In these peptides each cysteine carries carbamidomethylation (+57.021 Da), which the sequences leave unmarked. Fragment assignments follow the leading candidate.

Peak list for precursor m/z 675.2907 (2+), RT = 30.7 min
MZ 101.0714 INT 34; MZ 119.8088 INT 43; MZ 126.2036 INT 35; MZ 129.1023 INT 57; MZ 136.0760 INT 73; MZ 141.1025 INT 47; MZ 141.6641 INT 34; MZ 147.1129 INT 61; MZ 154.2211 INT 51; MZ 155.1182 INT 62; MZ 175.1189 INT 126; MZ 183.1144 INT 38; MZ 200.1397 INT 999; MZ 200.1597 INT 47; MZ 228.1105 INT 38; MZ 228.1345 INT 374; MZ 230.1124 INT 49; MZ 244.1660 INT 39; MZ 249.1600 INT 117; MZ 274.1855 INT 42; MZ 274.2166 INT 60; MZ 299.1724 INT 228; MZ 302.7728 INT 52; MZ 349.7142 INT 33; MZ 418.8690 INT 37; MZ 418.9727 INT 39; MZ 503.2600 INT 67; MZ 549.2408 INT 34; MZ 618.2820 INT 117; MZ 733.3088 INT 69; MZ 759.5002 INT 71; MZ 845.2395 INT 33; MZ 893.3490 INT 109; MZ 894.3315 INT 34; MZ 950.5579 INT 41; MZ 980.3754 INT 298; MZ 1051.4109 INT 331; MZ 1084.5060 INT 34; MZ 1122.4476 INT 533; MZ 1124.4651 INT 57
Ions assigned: 175.1189 is y1 +R; 503.2600 is y4 +EQA; 618.2820 is y5 +D; 733.3088 is y6 +D; 893.3490 is y7 +C; 980.3754 is y8 +S; 1051.4109 is y9 +A; 1122.4476 is y10 +A; 228.1345 is b2 +NI; 299.1724 is b3 +A; 200.1397 is a2; 230.1124 is internal-AAS; 101.0714 is imm(Q)
Best candidate: NIAASCDDEQAR - 99%
Chemical formula: C51H84N18O23S
Mass error: -0.7 ppm
Share of listed intensity explained: 72%
Protein's organism: Drosophila melanogaster
Precursor neutral mass: 1348.567 Da

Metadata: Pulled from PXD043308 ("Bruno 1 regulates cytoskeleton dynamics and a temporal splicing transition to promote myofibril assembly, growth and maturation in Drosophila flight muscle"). The biological source of the sample is Drosophila melanogaster. Sample details: material: flight muscle. The proteins underwent trypsin digestion. How were the spectra acquired? On Q Exactive HF, using HCD.